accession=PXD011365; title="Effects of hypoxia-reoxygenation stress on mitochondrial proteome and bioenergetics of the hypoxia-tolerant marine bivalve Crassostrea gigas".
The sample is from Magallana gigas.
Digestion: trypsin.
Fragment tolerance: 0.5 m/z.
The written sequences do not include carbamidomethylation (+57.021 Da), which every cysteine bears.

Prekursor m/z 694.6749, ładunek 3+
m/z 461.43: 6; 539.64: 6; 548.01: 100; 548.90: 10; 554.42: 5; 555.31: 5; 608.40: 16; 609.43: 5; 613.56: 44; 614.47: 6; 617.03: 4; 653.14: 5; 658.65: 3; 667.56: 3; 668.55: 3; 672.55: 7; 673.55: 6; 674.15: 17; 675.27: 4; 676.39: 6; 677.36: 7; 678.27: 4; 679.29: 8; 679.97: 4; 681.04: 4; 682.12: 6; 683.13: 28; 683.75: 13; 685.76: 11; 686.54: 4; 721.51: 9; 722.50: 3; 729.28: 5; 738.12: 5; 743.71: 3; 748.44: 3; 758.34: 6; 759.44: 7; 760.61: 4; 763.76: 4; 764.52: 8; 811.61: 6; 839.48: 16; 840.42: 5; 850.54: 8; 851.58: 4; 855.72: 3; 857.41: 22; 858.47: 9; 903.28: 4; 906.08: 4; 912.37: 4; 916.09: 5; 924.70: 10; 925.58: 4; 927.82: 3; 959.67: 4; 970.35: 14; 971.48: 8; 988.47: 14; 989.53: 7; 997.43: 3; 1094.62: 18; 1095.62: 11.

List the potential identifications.
SFTCTLFMPFEIFNSIK, probability 99%

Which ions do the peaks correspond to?
548.01: y9 2+
608.40: y5
609.43: y5 13C
613.56: y10 2+
721.51: y6
722.50: y6 13C
839.48: b7-H2O
840.42: b7-H2O 13C
850.54: y7
851.58: y7 13C
857.41: b7
858.47: b7 13C
924.70: y15 2+
988.47: b8
989.53: b8 13C
1094.62: y9
1095.62: y9 13C

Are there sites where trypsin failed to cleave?
No missed cleavages.

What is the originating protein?
Kynurenine 3-monooxygenase (KMO, A0A8W8HU96), residues 230 to 246 (other genes whose proteins hold it: 2).